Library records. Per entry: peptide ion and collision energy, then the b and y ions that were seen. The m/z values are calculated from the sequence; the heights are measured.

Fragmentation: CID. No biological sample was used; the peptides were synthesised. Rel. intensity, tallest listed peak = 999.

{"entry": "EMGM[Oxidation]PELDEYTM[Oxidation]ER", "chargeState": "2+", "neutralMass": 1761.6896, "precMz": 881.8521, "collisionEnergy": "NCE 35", "mz": [261.090, 304.162, 318.112, 451.197, 465.147, 480.192, 552.245, 562.200, 601.256, 649.782, 691.243, 715.308, 723.300, 751.811, 804.327, 817.331, 844.351, 919.354, 959.378, 1048.396, 1072.462, 1201.504, 1211.459, 1298.557, 1312.507, 1445.592, 1459.543, 1502.614, 1588.585, 1633.654], "rel_int": [2, 14, 10, 47, 74, 5, 120, 3, 11, 251, 24, 183, 51, 100, 45, 101, 140, 25, 364, 32, 177, 20, 35, 999, 13, 9, 4, 26, 31, 2], "assignment": ["b2", "y2", "b3", "y3", "b4", "y7 2+", "y4", "b5", "y9 2+", "y10 2+", "b6", "y5", "y11 2+", "y12 2+", "b7", "y13 2+", "y6", "b8", "y7", "b9", "y8", "y9", "b10", "y10", "b11", "y11", "b12", "y12", "b13", "y13"]}

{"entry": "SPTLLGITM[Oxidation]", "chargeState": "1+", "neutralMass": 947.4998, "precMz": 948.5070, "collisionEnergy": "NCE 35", "mz": [267.101, 286.140, 380.185, 399.224, 437.206, 512.308, 550.291, 569.329, 663.375, 682.413, 764.422, 783.461, 861.475], "rel_int": [17, 4, 13, 46, 88, 211, 185, 303, 114, 999, 76, 377, 10], "assignment": ["y2", "b3", "y3", "b4", "y4", "b5", "y5", "b6", "y6", "b7", "y7", "b8", "y8"]}

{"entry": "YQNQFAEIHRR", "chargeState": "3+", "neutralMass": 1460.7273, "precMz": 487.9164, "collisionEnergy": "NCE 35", "mz": [166.114, 175.119, 234.643, 291.185, 292.129, 331.220, 355.706, 391.225, 406.172, 464.759, 468.279, 528.789, 534.231, 566.265, 581.363, 585.810, 644.315, 649.839, 681.299, 710.406, 752.336, 781.443, 881.379, 928.511, 994.463], "rel_int": [1, 5, 2, 15, 105, 1, 5, 18, 7, 49, 4, 63, 4, 1, 1, 999, 10, 124, 2, 1, 1, 1, 2, 1, 1], "assignment": ["y2 2+", "y1", "y3 2+", "y4 2+", "b2", "y2", "y5 2+", "y6 2+", "b3", "y7 2+", "y3", "y8 2+", "b4", "b9 2+", "y4", "y9 2+", "b10 2+", "y10 2+", "b5", "y5", "b6", "y6", "b7", "y7", "b8"]}

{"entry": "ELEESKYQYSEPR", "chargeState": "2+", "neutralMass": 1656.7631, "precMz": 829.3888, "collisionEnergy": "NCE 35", "mz": [243.134, 272.172, 372.177, 390.188, 401.214, 440.208, 471.719, 488.246, 501.219, 504.238, 535.767, 579.283, 585.769, 588.251, 629.285, 643.804, 651.310, 708.326, 716.346, 742.333, 764.868, 779.368, 879.409, 942.432, 1007.468, 1070.526, 1157.559, 1170.531, 1257.563, 1286.601, 1386.606, 1415.644, 1483.659, 1528.728], "rel_int": [5, 365, 31, 1, 43, 3, 5, 160, 21, 1, 38, 161, 1, 41, 3, 110, 325, 190, 37, 1, 242, 385, 92, 999, 71, 238, 369, 63, 39, 114, 218, 53, 8, 1], "assignment": ["b2", "y2", "b3", "y6 2+", "y3", "b7 2+", "y7 2+", "y4", "b4", "b8 2+", "y8 2+", "y9 2+", "b9 2+", "b5", "b10 2+", "y10 2+", "y5", "y11 2+", "b6", "b12 2+", "y12 2+", "y6", "b7", "y7", "b8", "y8", "y9", "b9", "b10", "y10", "b11", "y11", "b12", "y12"]}

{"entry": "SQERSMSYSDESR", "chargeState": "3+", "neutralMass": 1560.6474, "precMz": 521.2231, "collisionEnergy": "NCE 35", "mz": [175.119, 216.098, 251.124, 253.614, 262.151, 294.640, 297.130, 345.140, 360.161, 378.662, 391.194, 403.677, 422.178, 485.208, 487.698, 501.242, 506.221, 528.724, 586.238, 588.274, 593.253, 609.264, 650.759, 673.786, 694.275, 719.314, 737.815, 756.316, 806.346, 843.348, 969.409, 974.388, 1056.442, 1061.420, 1171.468], "rel_int": [11, 136, 251, 14, 145, 8, 109, 21, 120, 252, 162, 208, 193, 331, 29, 37, 492, 28, 147, 60, 990, 103, 99, 999, 25, 237, 9, 254, 212, 211, 64, 1, 6, 1, 1], "assignment": ["y1", "b2", "b4 2+", "y4 2+", "y2", "b5 2+", "y5 2+", "b3", "b6 2+", "y6 2+", "y3", "b7 2+", "y7 2+", "b8 2+", "y8 2+", "b4", "y4", "b9 2+", "b10 2+", "b5", "y5", "y10 2+", "b11 2+", "y11 2+", "b12 2+", "b6", "y12 2+", "y6", "b7", "y7", "b8", "y8", "b9", "y9", "b10"]}

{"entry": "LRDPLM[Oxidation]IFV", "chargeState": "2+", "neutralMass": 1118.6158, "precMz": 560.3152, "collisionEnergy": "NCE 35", "mz": [265.155, 270.192, 298.182, 371.699, 378.239, 385.219, 428.241, 482.272, 501.776, 503.773, 525.274, 595.356, 638.358, 735.411, 742.392, 850.438, 855.476, 1002.544, 1006.539], "rel_int": [112, 11, 5, 15, 45, 12, 94, 20, 999, 16, 35, 18, 1, 8, 120, 15, 241, 26, 1], "assignment": ["y2", "b2", "b5 2+", "b6 2+", "y3", "b3", "b7 2+", "b4", "b8 2+", "y8 2+", "y4", "b5", "y5", "y6", "b6", "y7", "b7", "b8", "y8"]}

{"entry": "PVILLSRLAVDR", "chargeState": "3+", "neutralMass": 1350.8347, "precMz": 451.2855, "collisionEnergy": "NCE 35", "mz": [175.119, 197.128, 287.171, 290.146, 310.213, 365.222, 389.214, 390.261, 408.738, 423.297, 460.251, 465.280, 482.321, 521.822, 531.855, 536.381, 573.336, 578.364, 589.369, 623.413, 627.898, 779.514, 816.469, 892.598, 963.635, 1062.703], "rel_int": [19, 73, 1, 2, 31, 6, 12, 31, 37, 18, 12, 68, 9, 210, 2, 6, 12, 999, 10, 1, 88, 4, 1, 1, 1, 1], "assignment": ["y1", "b2", "y5 2+", "y2", "b3", "y6 2+", "y3", "b7 2+", "y7 2+", "b4", "y4", "y8 2+", "b9 2+", "y9 2+", "b10 2+", "b5", "y5", "y10 2+", "b11 2+", "b6", "y11 2+", "b7", "y7", "b8", "b9", "b10"]}